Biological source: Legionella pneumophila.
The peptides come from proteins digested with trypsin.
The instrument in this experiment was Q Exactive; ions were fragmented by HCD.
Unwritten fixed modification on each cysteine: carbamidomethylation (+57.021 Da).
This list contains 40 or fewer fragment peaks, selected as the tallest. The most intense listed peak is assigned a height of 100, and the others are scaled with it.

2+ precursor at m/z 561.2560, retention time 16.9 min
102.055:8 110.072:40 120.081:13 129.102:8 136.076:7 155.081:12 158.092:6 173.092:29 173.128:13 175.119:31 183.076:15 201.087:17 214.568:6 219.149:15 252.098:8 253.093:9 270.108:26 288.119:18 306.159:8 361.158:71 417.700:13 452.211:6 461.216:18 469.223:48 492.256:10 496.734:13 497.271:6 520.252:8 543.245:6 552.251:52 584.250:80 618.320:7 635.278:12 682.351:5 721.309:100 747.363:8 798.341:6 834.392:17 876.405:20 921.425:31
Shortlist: {"EASLHDYMR": "99%"}
Calculated mass: 1120.4971 Da; Precursor mass error: +0.3 ppm; Bonds covered: 8 of 8; Taxon: Legionella pneumophila
Matched peaks:
y1	175.12
y2	306.16
y3	469.22
y4	584.25
y5	721.31
y5^2	361.16
y6	834.39
y6^2	417.70
y7	921.43
y7^2	461.22
y8^2	496.73
b2	201.09
b3	288.12
y1-NH3	158.09
y7-H2O^2	452.21
b2-H2O	183.08
b3-H2O	270.11
b5-H2O	520.25
b6-H2O	635.28
b7-H2O	798.34
a1	102.06
a2	173.09
p-H2O^2	552.25
internal HD	253.09
imm. H	110.07
imm. Y	136.08